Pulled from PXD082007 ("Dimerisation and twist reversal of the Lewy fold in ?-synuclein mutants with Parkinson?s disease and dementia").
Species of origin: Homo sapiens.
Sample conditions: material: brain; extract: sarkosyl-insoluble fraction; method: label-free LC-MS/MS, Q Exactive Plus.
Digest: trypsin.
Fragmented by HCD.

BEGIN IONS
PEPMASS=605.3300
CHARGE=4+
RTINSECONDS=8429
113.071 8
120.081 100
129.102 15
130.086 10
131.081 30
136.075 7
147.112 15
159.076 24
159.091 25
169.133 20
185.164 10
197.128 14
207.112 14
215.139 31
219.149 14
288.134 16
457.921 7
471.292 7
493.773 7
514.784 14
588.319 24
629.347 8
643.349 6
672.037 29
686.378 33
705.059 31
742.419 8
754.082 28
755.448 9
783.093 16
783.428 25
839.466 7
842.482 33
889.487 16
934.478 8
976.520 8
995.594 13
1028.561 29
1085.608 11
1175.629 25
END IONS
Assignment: ASFVQTRGSIPVFWSQRPNLK
ID confidence: 0.99
Modifications: none; Theoretical neutral mass: 2417.2968 Da; Intensity explained: 79%; Species: Homo sapiens; Neutral mass: 2417.291 Da; Residues the ladder does not order: T6-S9, P11-V12, Q16-R17, P18-L20
Fragment ions: immonium F at 120.081 | y1-H2O at 129.102 | y1-NH3 at 130.086 | a2 at 131.081 | y1 at 147.112 | b2 at 159.076 | immonium W at 159.091 | internal-PV-CO at 169.133 | internal-PV at 197.128 | b3-H2O at 288.134 | y11+++ at 457.921 | y4 at 471.292 | y8++ at 514.784 | y9++ at 588.319 | y16+++ at 629.347 | y17+++ at 672.037 | y11++ at 686.378 | y18+++ at 705.059 | y19+++ at 754.082 | y6 at 755.448 | y20+++ at 783.093 | y20+++ M+1 at 783.428 | y7 at 842.482 | b9 at 934.478 | y8 at 1028.561 | y9 at 1175.629